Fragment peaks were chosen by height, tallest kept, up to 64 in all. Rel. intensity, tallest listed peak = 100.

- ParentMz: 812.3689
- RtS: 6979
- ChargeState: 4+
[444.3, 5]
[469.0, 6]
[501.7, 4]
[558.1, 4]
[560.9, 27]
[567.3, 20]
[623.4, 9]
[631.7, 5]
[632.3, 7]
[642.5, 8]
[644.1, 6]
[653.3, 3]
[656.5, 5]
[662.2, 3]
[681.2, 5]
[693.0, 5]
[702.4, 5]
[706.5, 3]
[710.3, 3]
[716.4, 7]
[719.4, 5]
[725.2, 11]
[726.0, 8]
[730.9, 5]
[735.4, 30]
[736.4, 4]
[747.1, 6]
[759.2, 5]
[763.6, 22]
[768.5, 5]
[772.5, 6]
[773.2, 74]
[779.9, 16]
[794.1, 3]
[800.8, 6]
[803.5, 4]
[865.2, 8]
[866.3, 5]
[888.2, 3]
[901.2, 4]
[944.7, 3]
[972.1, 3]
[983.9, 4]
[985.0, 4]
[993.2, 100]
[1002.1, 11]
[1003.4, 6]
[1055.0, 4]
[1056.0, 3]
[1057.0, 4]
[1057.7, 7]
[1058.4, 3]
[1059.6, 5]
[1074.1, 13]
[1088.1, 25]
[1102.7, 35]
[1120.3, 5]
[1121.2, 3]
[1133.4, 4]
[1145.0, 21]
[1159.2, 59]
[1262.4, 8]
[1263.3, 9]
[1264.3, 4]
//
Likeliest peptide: (+229.16)-TISIDENMEPSPTGDFYPSPNS(+79.97)PAAGSR, probability 80%; (+229.16)-TISIDENMEPSPTGDFYPSPNSPAAGS(+79.97)R, probability 10%
The site of the modification is ambiguous.
Precursor neutral mass: 3245.446 Da
Assigned peaks (first sequence): 558.1: y6; 725.2: y7; 1120.3: y11; 560.9: y11++; 642.5: y12++; 773.2: y14++; 993.2: y19++; 644.1: b4; 759.2: b5; 888.2: b6; 1002.1: b7; 1133.4: b8; 567.3: b8++; 1262.4: b9; 1074.1: y21-H3PO4++; 1121.2: y11 isotope

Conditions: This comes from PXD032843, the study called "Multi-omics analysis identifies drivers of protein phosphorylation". The sample analysed here came from Mus musculus. The sample: strain: Collaborative Cross strains (mixed in multiplex); material: liver; treatment: fasted 6 hours; extract: Fe-NTA phosphopeptide enrichment; multiplexed samples: male and female mice of 58 Collaborative Cross strains plus pooled reference. Digestion was done with trypsin. For these spectra the fragmentation method was CID. Fragment tolerance: 0.5 m/z.